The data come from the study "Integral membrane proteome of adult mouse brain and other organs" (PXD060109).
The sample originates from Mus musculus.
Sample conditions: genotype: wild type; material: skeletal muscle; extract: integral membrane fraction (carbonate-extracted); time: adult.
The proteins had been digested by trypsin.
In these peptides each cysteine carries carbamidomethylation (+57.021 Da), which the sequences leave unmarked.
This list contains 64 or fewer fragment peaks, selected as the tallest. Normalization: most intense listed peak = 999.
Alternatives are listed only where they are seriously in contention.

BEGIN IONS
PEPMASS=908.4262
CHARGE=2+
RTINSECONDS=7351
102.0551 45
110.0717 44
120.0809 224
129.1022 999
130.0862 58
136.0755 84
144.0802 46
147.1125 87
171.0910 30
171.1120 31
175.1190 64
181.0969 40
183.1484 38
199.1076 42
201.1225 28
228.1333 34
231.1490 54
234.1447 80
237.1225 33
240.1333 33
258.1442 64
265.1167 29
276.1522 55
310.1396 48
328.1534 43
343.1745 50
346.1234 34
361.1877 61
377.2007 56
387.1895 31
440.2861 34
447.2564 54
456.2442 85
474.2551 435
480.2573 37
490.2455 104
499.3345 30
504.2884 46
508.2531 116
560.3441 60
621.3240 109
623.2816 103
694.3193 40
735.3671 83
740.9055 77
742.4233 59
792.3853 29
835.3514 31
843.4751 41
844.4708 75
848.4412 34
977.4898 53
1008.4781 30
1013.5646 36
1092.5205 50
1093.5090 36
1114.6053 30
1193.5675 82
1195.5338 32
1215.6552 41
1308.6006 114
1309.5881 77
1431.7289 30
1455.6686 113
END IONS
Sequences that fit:
  [+27.9949]-GFKFDTDELNFPTEK	85%
Share of listed intensity explained: 70%
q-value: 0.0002
Protein: Sodium/potassium-transporting ATPase subunit alpha-2 (Atp1a2, Q6PIE5)
Location: 565-579
Species: Mus musculus
Measured neutral mass: 1814.838 Da
Order not shown by the fragments: G1-F2
Explained peaks:
147.1125	y1
276.1522	y2
377.2007	y3
474.2551	y4
621.3240	y5
735.3671	y6
848.4412	y7
977.4898	y8
1092.5205	y9
1193.5675	y10
1308.6006	y11
1455.6686	y12
792.3853	y13^2+
361.1877	b3
508.2531	b4
623.2816	b5
1195.5338	b10
129.1022	y1-H2O
130.0862	y1-NH3
258.1442	y2-H2O
456.2442	y4-H2O
343.1745	b3-H2O
490.2455	b4-H2O
480.2573	a4
171.1120	internal PT-CO
181.0969	internal PT-H2O
199.1076	internal PT
228.1333	internal LN
346.1234	internal TDE
102.0551	imm(E)
120.0809	imm(F)